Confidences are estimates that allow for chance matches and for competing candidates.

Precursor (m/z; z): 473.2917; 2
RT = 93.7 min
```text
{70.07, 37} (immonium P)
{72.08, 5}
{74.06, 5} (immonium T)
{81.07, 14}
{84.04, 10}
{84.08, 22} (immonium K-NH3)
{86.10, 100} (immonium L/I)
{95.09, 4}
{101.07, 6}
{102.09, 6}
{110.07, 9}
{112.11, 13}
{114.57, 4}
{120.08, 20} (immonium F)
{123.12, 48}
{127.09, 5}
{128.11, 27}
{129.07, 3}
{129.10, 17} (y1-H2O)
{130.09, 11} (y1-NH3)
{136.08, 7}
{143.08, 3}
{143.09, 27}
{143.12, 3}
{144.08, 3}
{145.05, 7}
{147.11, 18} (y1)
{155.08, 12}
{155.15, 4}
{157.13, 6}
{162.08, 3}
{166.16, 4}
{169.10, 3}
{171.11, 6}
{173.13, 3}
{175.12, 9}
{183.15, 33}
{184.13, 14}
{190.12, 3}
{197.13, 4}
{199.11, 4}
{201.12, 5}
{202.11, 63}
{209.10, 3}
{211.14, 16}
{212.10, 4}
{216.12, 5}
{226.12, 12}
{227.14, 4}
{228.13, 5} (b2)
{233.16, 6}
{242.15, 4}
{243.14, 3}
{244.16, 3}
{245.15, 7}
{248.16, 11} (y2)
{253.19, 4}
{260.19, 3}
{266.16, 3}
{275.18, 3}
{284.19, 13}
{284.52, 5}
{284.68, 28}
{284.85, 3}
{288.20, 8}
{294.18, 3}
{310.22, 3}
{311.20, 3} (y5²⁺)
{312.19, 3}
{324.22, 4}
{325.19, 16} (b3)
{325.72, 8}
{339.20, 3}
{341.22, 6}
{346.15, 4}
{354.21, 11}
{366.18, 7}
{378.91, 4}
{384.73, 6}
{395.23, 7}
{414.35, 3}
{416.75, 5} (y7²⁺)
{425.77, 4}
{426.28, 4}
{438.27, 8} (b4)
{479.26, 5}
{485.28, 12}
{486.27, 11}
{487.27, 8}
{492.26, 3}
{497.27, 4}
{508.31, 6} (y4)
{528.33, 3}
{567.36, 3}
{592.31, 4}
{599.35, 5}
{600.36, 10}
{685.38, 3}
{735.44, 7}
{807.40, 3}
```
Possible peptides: {"LNPLFITK": "good"}
PTMs: none
Precursor mass error: -0.7 ppm
Share of listed intensity explained: 29%
Cleavages seen: 6 of 7
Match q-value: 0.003
Order not fixed by the main ion series: F5-I6

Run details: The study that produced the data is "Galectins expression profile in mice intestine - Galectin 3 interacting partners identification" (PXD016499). The specimen is from Mus musculus. Conditions of this sample: strain: C57BL/6; material: jejunum enterocytes. enzyme=trypsin. These are HCD spectra.